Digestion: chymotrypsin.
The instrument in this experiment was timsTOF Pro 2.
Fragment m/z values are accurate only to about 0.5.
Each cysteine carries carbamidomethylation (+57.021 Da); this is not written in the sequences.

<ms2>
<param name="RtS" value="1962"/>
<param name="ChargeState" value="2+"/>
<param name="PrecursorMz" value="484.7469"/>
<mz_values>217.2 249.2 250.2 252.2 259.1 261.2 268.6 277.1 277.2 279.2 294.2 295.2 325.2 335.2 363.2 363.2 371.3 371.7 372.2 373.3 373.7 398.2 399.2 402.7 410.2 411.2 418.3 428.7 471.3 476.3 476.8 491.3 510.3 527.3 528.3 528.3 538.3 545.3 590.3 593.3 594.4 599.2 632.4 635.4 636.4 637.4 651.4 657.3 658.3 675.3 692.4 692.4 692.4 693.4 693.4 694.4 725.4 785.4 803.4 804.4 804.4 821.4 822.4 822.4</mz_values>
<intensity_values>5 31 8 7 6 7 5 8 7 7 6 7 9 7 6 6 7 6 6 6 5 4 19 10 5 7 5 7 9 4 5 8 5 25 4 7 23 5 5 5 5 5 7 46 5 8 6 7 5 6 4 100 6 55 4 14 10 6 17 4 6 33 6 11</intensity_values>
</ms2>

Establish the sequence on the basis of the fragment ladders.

For precursor m/z 484.7469 and charge 2+: neutral mass 967.479 Da.

y ladder, read from the C-terminal end, beginning with water plus a proton (19.018):
y2 294.2: +275.2 = possibly C(+57.02) + D, or F + K/Q, or K/Q + M(+15.99) (order not shown)
y4 538.3: +244.1 = possibly D + E, or F + P, or L/I + M, or M(+15.99) + P (order not shown)
y5 635.4: +97.1 = P
y6 692.4: +57.0 = G
y7 821.4: +129.0 = E
Subtract the last y ion from the whole peptide (MH+): 147.1 = F

Stepping through the b ions from the N-terminus, beginning from a proton (1.007):
b? 528.3: +527.3 = unidentified residues
b? 803.4: +275.1 = possibly C(+57.02) + D, or F + K/Q, or K/Q + M(+15.99) (order not shown)
MH+ minus water minus the last b ion: 147.1 = F

From b 528.3, y 538.3 and the neutral mass: 97.1 = P
From b 528.3, y 294.2 and the neutral mass: 147.0 = F
From b 803.4, y 294.2 and the neutral mass: 128.1 = K/Q

Matched peptide: FEGPPFKF. Calculated mass: 967.480 Da. These steps cannot tell K from Q.

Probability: 99%
Peak annotations:
- a2, 249.2
- b2-H2O, 259.1
- y2, 294.2
- b5-H2O, 510.3
- b5, 528.3
- y4, 538.3
- y5, 635.4
- y5 isotope, 636.4
- b6-H2O, 657.3
- y6, 692.4
- b7-H2O, 785.4
- b7, 803.4
- y7, 821.4
- y7 isotope, 822.4